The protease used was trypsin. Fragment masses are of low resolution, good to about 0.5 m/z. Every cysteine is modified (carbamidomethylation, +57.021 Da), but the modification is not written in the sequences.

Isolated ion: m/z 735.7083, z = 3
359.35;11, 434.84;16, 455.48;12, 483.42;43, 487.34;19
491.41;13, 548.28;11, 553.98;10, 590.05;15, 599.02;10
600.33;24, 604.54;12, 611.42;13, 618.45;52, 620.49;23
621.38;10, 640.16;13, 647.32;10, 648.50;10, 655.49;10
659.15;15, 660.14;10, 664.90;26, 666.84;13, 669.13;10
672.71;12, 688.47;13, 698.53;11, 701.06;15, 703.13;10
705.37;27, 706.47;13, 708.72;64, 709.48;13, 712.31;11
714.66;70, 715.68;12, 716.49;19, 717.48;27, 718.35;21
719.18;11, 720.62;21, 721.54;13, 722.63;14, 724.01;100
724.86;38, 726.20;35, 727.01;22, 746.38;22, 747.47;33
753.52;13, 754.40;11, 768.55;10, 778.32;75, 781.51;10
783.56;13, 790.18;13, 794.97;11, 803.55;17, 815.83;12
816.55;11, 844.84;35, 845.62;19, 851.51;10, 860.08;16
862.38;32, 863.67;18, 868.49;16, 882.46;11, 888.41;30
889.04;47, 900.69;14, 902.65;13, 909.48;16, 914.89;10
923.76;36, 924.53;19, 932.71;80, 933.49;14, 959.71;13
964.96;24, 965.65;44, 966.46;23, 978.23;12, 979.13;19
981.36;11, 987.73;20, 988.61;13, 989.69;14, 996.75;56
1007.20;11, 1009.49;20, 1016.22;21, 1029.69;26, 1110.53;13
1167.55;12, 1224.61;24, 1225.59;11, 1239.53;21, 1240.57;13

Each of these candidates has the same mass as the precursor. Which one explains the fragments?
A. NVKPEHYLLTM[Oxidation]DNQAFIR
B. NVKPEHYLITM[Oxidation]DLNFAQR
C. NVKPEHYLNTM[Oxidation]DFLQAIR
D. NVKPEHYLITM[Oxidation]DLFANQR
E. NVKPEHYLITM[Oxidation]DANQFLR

NVKPEHYLNTM[Oxidation]DFLQAIR, labeled C.

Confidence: almost certain
Peak annotations: 359.35 is y(3), 487.34 is y(4), 600.33 is y(5), 747.47 is y(6), 862.38 is y(7), 1009.49 is y(8), 1110.53 is y(9), 1224.61 is y(10), 932.71 is y(15)++, 996.75 is y(16)++, 705.37 is b(6), 868.49 is b(7), 434.84 is b(7)++, 491.41 is b(8)++, 548.28 is b(9)++, 599.02 is b(10)++, 803.55 is b(13)++, 860.08 is b(14)++, 959.71 is b(16)++, 1016.22 is b(17)++, 706.47 is b(6) isotope, 1225.59 is y(10) isotope